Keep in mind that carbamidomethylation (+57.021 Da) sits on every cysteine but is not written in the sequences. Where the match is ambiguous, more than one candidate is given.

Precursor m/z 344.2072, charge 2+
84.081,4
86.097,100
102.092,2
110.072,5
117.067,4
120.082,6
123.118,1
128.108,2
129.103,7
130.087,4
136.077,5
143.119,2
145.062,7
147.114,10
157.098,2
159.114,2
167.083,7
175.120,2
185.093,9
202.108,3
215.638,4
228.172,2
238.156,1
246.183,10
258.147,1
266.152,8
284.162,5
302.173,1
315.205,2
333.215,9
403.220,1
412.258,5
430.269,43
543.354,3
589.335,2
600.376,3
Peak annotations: {"y1+ +K": 147.114, "y2+ +V": 246.183, "y3+ +S": 333.215, "y4+ +P": 430.269, "y4++": 215.638, "y5+ +I": 543.354, "y6+ +G": 600.376, "b2+ +SG": 145.062, "b3+ +I": 258.147, "y1-H2O+": 129.103, "y1-NH3+": 130.087, "y2-H2O+": 228.172, "y3-H2O+": 315.205, "y4-H2O+": 412.258, "a2+": 117.067, "internal PS-CO": 157.098, "internal PS-H2O": 167.083, "internal PS": 185.093, "internal PSV-H2O": 266.152, "internal PSV": 284.162, "imm K-NH3": 84.081, "imm L/I": 86.097}
Interpretation: SGIPSVK
ID confidence: almost certain, 99%
Also possible: none close
Chemical formula: C30H54N8O10; Theoretical neutral mass: 686.3963 Da; Backbone bonds with an ion: 6 of 6; Precursor neutral mass: 686.400 Da; Termini: one end was not made by the enzyme; Order taken from the database: none

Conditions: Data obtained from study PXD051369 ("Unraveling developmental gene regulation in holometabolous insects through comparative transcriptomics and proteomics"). Organism(s): Bombyx mori. Developmental time course of the silkworm Bombyx mori covering egg, larval, pupal and adult stages, profiled by paired proteomics and 3' RNA-seq from the same whole-animal samples. Five pooled replicates per timepoint were measured by label-free single-shot proteomics to characterise stage-specific protein dynamics and compare them with transcripts and with Drosophila melanogaster. Recorded for this sample: material: whole animal; time: egg, freshly laid (white); stage: egg. Proteins were proteolysed with trypsin. Data were collected with HCD fragmentation on Orbitrap Exploris 480.